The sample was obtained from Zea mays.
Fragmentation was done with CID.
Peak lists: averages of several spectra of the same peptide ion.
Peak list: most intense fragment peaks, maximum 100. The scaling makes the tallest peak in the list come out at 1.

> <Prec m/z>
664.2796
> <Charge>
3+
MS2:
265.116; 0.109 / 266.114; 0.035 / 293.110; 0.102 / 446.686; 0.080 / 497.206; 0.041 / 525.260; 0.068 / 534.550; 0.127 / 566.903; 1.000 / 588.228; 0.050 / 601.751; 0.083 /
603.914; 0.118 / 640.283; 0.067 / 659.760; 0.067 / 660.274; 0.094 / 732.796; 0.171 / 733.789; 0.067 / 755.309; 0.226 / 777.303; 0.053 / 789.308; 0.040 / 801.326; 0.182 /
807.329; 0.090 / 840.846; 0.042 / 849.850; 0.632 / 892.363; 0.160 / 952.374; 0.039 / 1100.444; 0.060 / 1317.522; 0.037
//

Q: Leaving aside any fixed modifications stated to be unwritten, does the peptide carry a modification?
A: No modification to report.

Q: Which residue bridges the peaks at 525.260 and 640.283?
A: Observed difference: 115.023. Matching residue: aspartate (D). Residue mass: 115.027.

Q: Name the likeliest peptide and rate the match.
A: YEPHFDYFHDDYNTK
P(correct): 99%

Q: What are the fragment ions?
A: 566.903 (y13³⁺); 849.850 (y13²⁺); 755.309 (y6); 801.326 (y12²⁺); 732.796 (y11²⁺); 892.363 (y7); 534.550 (y12³⁺); 265.116 (a2); 293.110 (b2); 660.274 (internal-PHFDY); 807.329 (internal-PHFDYF); 601.751 (y9²⁺); 446.686 (y7²⁺); 525.260 (y4); 640.283 (y5); 840.846 (y13-H2O²⁺); 497.206 (internal-PHFD); 789.308 (b6); 952.374 (b7); 1317.522 (y10); 266.114 (a2 M+1)